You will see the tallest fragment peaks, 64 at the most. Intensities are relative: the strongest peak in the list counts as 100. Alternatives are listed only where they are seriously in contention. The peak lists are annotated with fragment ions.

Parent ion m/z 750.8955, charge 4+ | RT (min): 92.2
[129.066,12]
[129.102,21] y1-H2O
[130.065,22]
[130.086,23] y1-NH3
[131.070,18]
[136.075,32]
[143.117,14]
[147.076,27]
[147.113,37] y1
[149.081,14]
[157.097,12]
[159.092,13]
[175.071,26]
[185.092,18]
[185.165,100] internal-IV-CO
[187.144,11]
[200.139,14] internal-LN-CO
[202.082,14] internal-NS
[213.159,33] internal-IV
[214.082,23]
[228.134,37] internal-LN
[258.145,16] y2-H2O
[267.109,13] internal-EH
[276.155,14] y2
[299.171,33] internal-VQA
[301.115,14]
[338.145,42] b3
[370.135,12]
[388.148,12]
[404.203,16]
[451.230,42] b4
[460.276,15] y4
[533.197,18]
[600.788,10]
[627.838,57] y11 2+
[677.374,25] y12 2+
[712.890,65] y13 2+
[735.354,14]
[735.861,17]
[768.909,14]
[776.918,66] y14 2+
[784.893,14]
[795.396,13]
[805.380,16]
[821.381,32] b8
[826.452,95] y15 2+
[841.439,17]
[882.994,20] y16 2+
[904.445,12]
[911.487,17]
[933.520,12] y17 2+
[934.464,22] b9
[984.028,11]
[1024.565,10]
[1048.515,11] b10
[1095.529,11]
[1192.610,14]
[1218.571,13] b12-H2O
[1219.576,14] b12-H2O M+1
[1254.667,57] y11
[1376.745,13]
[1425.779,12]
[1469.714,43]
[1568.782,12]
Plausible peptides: {"AEHLPESGLNSTIVQAVPERPISDALEK": 0.99}
PTMs: none
Theoretical neutral mass: 2999.5564 Da

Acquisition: The sample was taken from Marchantia polymorpha. Proteolysis: trypsin. Setup: Orbitrap Exploris 480, HCD.